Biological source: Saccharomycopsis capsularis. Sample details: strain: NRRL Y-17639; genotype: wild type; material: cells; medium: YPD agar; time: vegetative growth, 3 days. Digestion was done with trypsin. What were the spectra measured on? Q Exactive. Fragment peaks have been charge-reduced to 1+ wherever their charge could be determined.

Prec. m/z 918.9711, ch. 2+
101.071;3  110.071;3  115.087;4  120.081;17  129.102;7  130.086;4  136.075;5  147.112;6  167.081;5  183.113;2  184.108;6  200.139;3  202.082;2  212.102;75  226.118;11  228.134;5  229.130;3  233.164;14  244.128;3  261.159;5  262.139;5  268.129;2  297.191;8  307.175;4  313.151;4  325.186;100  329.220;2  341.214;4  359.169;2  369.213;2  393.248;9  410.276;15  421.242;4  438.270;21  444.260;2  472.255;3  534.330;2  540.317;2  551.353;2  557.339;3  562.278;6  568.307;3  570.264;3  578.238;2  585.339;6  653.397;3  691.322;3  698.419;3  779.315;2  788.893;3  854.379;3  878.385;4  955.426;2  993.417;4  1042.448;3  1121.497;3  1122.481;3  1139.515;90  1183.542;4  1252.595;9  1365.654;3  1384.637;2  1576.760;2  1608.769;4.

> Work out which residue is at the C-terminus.
K, that is, lysine.

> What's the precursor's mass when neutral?
1835.928 Da = 2 × (m/z − 1.00728).

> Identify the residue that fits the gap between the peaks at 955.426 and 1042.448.
Gap: 87.022 | Match: serine (S) | Residue mass: 87.032

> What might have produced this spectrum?
IFPNLLPSTYESNVDK (0.99)

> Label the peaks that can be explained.
147.112 -> y_1 +K; 262.139 -> y_2 +D; 562.278 -> y_5 +SNV; 691.322 -> y_6 +E; 854.379 -> y_7 +Y; 955.426 -> y_8 +T; 1042.448 -> y_9 +S; 1139.515 -> y_10 +P; 570.264 -> y_10^2; 1252.595 -> y_11 +L; 1576.760 -> y_14 +PNL; 788.893 -> y_14^2; 261.159 -> b_2 +IF; 472.255 -> b_4 +PN; 585.339 -> b_5 +L; 698.419 -> b_6 +L; 129.102 -> y_1-H2O; 130.086 -> y_1-NH3; 244.128 -> y_2-H2O; 1121.497 -> y_10-H2O; 1122.481 -> y_10-NH3; 568.307 -> b_5-NH3; 233.164 -> a_2; 444.260 -> a_4; 557.339 -> a_5; 325.186 -> internal PNL; 341.214 -> internal NLL; 359.169 -> internal FPN; 438.270 -> internal PNLL; 578.238 -> internal PSTYE; 120.081 -> F immonium; 136.075 -> Y immonium

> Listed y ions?
y1, y2, y5, y6, y7, y8, y9, y10, y11 and y14.

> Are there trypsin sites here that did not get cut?
There are none.

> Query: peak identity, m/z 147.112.
That peak, m/z 147.112, is y_1: the last residue (K), charge 1+.

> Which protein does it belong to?
Ribosome-binding protein (DASC09_006670, A0AAV5QF23, Saccharomycopsis crataegensis), residues 152 to 167.